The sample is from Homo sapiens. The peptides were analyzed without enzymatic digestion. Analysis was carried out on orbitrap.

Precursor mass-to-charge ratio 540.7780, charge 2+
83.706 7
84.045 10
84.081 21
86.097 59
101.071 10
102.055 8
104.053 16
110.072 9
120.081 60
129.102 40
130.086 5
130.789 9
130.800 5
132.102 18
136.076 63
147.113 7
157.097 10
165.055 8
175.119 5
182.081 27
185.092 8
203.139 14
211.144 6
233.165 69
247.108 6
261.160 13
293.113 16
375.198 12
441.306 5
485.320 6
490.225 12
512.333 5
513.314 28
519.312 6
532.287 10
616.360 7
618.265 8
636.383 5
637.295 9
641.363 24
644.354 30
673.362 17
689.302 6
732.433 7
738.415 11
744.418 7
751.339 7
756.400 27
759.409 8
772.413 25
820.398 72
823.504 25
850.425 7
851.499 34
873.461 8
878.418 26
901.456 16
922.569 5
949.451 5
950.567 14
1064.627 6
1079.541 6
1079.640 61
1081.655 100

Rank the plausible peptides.
FIM(+15.99)DRAQAL
Conf.: confident

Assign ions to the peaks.
y7 820.398
a2 233.165
imm(F) 120.081
imm(L/I) 86.097
y7-CH4SO 756.400
b7 878.418
y1 132.102
y6 673.362
imm(M) 104.053
y2 203.139
b2 261.160
imm(Q-NH3) 84.045
imm(Q) 101.071
a7 850.425
b8 949.451
Probable co-eluting peptide: RVASVMQEY [z=2] - y1 182.081, b5 513.314, b6 644.354, b7 772.413, b8 901.456